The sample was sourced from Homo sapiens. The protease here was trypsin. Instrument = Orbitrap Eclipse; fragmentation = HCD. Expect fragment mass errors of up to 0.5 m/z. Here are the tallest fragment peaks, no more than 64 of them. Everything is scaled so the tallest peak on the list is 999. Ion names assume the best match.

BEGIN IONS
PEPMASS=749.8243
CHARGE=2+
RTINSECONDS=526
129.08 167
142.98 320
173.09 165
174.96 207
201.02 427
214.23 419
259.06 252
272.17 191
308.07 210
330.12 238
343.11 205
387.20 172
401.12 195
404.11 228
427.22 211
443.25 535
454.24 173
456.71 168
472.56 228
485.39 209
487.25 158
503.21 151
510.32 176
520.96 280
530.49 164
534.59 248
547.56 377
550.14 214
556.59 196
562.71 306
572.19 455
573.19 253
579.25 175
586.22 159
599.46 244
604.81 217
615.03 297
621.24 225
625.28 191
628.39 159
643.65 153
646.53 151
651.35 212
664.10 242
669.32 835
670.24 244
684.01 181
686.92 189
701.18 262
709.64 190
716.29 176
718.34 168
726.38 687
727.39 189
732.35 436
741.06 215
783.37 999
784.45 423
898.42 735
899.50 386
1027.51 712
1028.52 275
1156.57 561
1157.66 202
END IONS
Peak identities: [(443.25, "y4"), (572.19, "y5 +E"), (669.32, "y6 +P"), (726.38, "y7 +G"), (783.37, "y8 +G"), (898.42, "y9 +D"), (1027.51, "y10 +E"), (1156.57, "y11 +E"), (142.98, "b2 +AA"), (214.23, "b3 +A"), (343.11, "b4 +E"), (716.29, "b7 +EED"), (272.17, "y2-NH3"), (651.35, "y6-H2O"), (454.24, "b5-H2O"), (741.06, "precursor-H2O^2"), (670.24, "y6 iso1"), (727.39, "y7 iso1"), (784.45, "y8 iso1"), (899.50, "y9 iso1"), (1028.52, "y10 iso1"), (1157.66, "y11 iso1")]
Top hit: AAAEEEDGGPEGPNR
Est. probability: 99%
Runners-up: nothing close
Mods: none | Precursor error: +0.6 ppm | Matched intensity: 50% | Bond coverage: 10 of 14 | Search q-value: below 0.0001 | Measured neutral mass: 1497.634 Da | Order not shown by the fragments: G12-R15